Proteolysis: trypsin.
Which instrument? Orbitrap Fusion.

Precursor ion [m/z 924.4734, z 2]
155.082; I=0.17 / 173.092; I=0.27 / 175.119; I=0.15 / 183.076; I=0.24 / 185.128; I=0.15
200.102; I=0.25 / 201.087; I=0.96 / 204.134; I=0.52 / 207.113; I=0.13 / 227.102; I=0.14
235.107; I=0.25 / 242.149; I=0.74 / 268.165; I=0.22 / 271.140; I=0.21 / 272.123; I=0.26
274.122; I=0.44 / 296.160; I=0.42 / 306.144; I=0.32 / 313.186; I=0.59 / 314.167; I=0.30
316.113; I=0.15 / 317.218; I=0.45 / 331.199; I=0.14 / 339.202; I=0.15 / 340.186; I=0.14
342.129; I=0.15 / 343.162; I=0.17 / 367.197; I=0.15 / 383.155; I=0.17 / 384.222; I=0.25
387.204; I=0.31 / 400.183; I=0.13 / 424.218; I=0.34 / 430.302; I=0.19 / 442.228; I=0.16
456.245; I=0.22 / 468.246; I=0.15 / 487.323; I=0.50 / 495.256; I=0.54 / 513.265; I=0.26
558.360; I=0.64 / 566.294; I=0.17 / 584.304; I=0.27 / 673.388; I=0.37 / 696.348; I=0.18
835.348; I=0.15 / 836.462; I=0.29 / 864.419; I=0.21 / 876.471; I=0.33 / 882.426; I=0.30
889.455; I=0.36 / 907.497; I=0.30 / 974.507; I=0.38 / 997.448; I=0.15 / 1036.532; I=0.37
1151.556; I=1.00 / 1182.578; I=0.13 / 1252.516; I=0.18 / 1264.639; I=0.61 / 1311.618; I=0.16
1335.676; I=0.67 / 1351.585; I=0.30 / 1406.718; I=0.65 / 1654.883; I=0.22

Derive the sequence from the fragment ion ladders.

Precursor m/z 924.4734 at 2+ works out to 1846.932 Da neutral mass.

Here is the y series, read from the C-terminus and starting from water plus a proton (19.018):
y2 204.134: +185.116 = a gap that could be G + K
y3 317.218: +113.084 = L/I
y4 430.302: +113.084 = L/I
y5 487.323: +57.021 = G
y6 558.360: +71.037 = A
y7 673.388: +115.028 = D
y ion 1036.532: +363.144 = a gap that this step does not resolve
y ion 1151.556: +115.024 = D
y ion 1264.639: +113.083 = L/I
y ion 1335.676: +71.037 = A
y ion 1406.718: +71.042 = A
Subtracting the last y ion from MH+: 441.22 = a gap that this step does not resolve

b series, read from the N-terminus, beginning at a proton (1.007):
b2 201.087: +200.080 = a gap that could be A + E
b3 314.167: +113.080 = L/I
b4 442.228: +128.061 = Q
b5 513.265: +71.037 = A
b6 584.304: +71.039 = A

Sequence with mass gaps: [200.080 Da]LQAALD[363.144 Da]DAGLL[185.116 Da]. L = Leu or Ile.

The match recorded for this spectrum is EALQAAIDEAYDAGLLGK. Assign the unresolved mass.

200.080: EA, 200.080 by calculation
363.144: EAY, 363.143 by calculation
185.116: GK, 185.116 by calculation
Its calculated mass is 1846.931 Da, and the precursor gives 1846.932.

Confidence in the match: 99%
Ion assignments: y11 (1151.556) | b2 (201.087) | int LQ (242.149) | y13 (1335.676) | y14 (1406.718) | y6 (558.360) | y12 (1264.639) | int ALQ (313.186) | b5-H2O (495.256) | y2 (204.134) | y5 (487.323) | y3 (317.218) | b3-H2O (296.160) | y10 (1036.532) | y7 (673.388) | b4-H2O (424.218) | b3 (314.167) | a2 (173.092) | b6 (584.304) | b5 (513.265) | int QA (200.102) | int ALQA (384.222) | b2-H2O (183.076) | int QAA (271.140) | y4 (430.302) | b6-H2O (566.294) | b4 (442.228) | int DEA (316.113) | int AL (185.128)
Probably mixed in: AYAMVEAIDWPGGFYR, 2+, precursor 923.44. Ions: y1 (175.119) | b2 (235.107) | b3 (306.144) | y6 (696.348) | y7 (882.426) | y8 (997.448)